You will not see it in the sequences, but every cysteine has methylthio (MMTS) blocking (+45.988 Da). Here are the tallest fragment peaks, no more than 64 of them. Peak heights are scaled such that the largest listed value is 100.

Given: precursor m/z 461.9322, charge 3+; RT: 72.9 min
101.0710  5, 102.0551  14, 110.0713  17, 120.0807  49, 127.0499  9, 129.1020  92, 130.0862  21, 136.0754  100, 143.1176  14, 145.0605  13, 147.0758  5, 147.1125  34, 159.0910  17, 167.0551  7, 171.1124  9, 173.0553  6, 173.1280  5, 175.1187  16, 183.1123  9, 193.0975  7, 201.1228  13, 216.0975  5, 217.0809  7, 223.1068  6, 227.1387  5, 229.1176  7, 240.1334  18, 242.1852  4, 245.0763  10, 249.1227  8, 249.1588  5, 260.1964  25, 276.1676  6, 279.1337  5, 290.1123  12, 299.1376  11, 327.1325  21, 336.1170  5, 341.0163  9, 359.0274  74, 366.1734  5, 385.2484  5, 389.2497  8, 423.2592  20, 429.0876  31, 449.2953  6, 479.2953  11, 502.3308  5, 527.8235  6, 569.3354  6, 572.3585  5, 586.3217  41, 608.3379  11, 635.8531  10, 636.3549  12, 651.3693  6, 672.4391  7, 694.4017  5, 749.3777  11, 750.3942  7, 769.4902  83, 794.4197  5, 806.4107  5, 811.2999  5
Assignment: IDEEKPGLIITR - almost certain
Modifications: none; Formula: C61H106N16O20; Precursor mass error: -1.6 ppm; Matched intensity: 19%; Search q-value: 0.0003; Protein's organism: Saccharomyces cerevisiae; Measured neutral mass: 1382.775 Da; Order not shown by the fragments: G7-L8
Fragment ions: y1 at 175.1187, y2 at 276.1676, y3 at 389.2497, y4 at 502.3308, y6 at 672.4391, y7 at 769.4902, y7++ at 385.2484, y8++ at 449.2953, y11++ at 635.8531, b2 at 229.1176, y10-H2O++ at 569.3354, a2 at 201.1228, Imm-E at 102.0551, y11++ M+1 at 636.3549

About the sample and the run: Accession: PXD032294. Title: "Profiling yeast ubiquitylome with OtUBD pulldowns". Sample source (organism): Saccharomyces cerevisiae. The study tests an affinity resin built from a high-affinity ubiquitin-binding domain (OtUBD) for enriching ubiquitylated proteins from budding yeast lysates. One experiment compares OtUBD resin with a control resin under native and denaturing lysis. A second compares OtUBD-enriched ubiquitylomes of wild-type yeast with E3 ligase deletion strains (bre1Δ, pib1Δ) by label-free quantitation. Yeast grown in YPD to mid-log phase and lysed by cryogrinding with NEM. Lysate was native or urea-denatured, then pulled down with OtUBD or control resin and eluted with glycine pH 2.5. Proteins were MMTS-alkylated, trypsin-digested and analysed by LC-MS/MS on a Q Exactive. Sample conditions: material: whole cell lysate, affinity pulldown eluate; medium: YPD; time: mid-exponential phase. Cleavage enzyme: trypsin. Tandem mass spectra were obtained on Q Exactive.